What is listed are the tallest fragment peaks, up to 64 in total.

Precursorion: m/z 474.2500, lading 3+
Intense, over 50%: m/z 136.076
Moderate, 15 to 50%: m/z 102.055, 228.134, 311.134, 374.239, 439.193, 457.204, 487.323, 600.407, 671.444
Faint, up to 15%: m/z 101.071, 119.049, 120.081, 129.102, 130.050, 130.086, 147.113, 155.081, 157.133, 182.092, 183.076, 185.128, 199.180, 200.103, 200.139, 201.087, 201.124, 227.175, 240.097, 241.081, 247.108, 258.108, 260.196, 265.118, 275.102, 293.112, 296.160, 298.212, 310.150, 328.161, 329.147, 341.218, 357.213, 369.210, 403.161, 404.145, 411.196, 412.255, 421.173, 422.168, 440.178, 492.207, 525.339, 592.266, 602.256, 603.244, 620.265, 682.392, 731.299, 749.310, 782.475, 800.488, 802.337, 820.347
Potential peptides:
1. QAQEYEALLNIK at M+1, probability 90%
Modifications: none | Chemical formula: C63H102N16O21 | Share of listed intensity explained: 91% | Protein's organism: Homo sapiens
Peaks accounted for:
147.113	y1+ +K
260.196	y2+ +I
374.239	y3+ +N
487.323	y4+ +L
600.407	y5+ +L
671.444	y6+ +A
800.488	y7+ +E
200.103	b2+ +QA
328.161	b3+ +Q
457.204	b4+ +E
620.265	b5+ +Y
749.310	b6+ +E
820.347	b7+ +A
129.102	y1-H2O+
130.086	y1-NH3+
357.213	y3-NH3+
782.475	y7-H2O+
182.092	b2-H2O+
183.076	b2-NH3+
310.150	b3-H2O+
311.134	b3-NH3+
439.193	b4-H2O+
440.178	b4-NH3+
602.256	b5-H2O+
603.244	b5-NH3+
731.299	b6-H2O+
802.337	b7-H2O+
101.071	a1+
157.133	int. AL-CO
185.128	int. AL
199.180	int. LL-CO
200.139	int. LN-CO
201.087	int. EA
227.175	int. LL
228.134	int. LN
240.097	int. QE-H2O
258.108	int. QE
265.118	int. EY-CO
275.102	int. EY-H2O
293.112	int. EY
298.212	int. ALL
329.147	int. AQE
341.218	int. LLN
403.161	int. QEY-H2O
412.255	int. ALLN
421.173	int. QEY
492.207	int. AQEY
102.055	Imm-E
136.076	Imm-Y

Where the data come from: Sample organism: Homo sapiens. Cleaved with trypsin. Fragmentation was carried out by HCD.